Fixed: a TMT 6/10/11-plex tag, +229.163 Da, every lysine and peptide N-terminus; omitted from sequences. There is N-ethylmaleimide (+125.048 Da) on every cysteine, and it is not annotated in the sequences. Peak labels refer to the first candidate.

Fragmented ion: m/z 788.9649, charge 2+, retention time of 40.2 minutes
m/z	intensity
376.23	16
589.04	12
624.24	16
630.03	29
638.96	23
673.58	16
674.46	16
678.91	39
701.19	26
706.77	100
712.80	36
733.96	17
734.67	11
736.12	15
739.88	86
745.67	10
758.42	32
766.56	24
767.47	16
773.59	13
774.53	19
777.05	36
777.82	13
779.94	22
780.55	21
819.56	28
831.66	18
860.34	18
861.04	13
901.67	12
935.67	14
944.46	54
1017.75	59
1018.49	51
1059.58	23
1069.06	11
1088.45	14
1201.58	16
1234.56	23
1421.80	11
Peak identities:
376.23 → y1 +K
819.56 → y5
1234.56 → y9
758.42 → b5
1017.75 → b7 +MQ
1088.45 → b8 +A
1201.58 → b9 +I
779.94 → parent-H2O^2
Suggested sequence: LTAQDMQAIK
Estimated probability: 0.98
Also possible: none in contention
Modifications: only the fixed ones
Elemental formula: C63[13C]8H123N15[15N]2O20S
Bonds covered: 5 of 9
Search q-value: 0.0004
Measured neutral mass: 1575.915 Da

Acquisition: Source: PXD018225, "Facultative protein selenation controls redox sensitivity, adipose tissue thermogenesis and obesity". The sample was taken from Mus musculus. The digest was prepared with trypsin. Fragment spectra were generated by CID and measured on LTQ Orbitrap Velos. Expect fragment mass errors of up to 0.5 m/z.